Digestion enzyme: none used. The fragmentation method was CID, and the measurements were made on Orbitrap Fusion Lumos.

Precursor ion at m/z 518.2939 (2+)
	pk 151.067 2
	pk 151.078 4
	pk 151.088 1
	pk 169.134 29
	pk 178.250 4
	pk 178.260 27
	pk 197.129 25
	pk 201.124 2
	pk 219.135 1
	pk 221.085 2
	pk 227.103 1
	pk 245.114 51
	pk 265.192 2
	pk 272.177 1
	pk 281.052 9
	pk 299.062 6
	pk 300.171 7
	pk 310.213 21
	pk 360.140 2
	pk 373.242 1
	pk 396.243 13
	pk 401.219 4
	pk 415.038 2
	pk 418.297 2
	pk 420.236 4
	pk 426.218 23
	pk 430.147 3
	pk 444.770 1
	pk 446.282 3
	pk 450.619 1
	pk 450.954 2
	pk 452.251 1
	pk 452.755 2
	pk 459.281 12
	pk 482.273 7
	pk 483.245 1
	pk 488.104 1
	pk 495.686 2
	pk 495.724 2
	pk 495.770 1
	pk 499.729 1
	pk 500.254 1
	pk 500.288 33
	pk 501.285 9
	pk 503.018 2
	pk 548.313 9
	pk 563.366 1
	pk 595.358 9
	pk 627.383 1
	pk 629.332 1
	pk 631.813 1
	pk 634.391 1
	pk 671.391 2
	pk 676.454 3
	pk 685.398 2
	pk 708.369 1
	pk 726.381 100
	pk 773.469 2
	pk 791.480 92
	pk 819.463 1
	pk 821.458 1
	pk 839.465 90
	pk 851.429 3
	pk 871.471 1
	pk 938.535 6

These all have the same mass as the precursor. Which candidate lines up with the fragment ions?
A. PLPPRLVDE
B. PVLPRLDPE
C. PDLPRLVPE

Answer: B (PVLPRLDPE). Number of matched b and y ions: 2 for A, 14 for B and 5 for C.

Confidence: high, 99%
Fragment annotation:
245.114	y2
360.140	y3
629.332	y5
726.381	y6
839.465	y7
420.236	y7++
938.535	y8
197.129	b2
310.213	b3
563.366	b5
676.454	b6
791.480	b7
396.243	b7++
444.770	b8++
227.103	y2-H2O
708.369	y6-H2O
821.458	y7-H2O
773.469	b7-H2O
169.134	a2
482.273	internal PRLD